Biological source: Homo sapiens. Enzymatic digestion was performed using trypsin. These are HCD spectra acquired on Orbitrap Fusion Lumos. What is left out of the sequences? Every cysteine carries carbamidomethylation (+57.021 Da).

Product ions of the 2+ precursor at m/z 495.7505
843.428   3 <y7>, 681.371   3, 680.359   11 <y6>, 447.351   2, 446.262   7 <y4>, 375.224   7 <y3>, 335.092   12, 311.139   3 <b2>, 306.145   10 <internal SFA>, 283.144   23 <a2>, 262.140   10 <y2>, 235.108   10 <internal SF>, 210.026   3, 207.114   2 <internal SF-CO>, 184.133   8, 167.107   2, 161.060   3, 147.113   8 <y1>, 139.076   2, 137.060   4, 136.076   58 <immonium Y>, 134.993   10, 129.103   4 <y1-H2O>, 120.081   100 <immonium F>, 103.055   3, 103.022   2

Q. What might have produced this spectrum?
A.
#1 FYSFALDK (high)